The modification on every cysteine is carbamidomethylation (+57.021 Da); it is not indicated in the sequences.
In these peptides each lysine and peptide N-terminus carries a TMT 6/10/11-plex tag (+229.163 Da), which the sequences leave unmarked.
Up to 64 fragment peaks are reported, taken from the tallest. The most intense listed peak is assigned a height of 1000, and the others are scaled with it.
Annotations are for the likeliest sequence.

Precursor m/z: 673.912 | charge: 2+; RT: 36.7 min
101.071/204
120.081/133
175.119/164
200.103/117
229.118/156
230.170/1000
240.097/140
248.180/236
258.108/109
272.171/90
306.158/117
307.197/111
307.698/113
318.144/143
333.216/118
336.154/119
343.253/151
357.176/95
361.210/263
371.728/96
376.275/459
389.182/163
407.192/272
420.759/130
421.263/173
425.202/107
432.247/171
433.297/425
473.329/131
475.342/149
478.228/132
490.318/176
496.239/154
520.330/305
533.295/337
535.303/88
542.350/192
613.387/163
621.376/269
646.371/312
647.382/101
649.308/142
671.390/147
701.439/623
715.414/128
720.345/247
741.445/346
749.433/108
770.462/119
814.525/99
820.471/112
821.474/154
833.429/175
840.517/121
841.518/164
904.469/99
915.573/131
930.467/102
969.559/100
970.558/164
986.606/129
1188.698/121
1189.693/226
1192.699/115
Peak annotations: {"whole tag": 230.170, "a_1": 333.216, "b_1": 361.210, "y_1": 376.275, "b_2": 432.247, "y_2": 475.342, "b_3": 533.295, "y_4": 701.439, "y_5": 814.525, "y_6": 915.573, "y_7": 986.606}
Potential peptides:
  MATLPEVK, probability 99%
Mods: only the fixed ones
Formula: C55[13C]8H109N11[15N]2O16S
Calculated monoisotopic mass: 1345.8045 Da
Share of listed intensity explained: 29%
Cleavages seen: 6 of 7
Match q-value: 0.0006
Protein match: Chemotaxis protein (DQK91_04395, A0A6P1ZNM1)
Protein's organism: Oceanidesulfovibrio marinus
Measured neutral mass: 1345.809 Da

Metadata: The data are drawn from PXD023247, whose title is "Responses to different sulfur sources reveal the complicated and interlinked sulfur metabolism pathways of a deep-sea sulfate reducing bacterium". The analysed material came from Oceanidesulfovibrio marinus. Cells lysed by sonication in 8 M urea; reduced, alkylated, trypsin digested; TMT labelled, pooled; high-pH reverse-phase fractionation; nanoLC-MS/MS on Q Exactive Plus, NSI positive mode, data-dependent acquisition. Sample conditions: run type: fraction series; strain: CS1; material: cells. Protease: trypsin. These are HCD spectra acquired on Q Exactive Plus.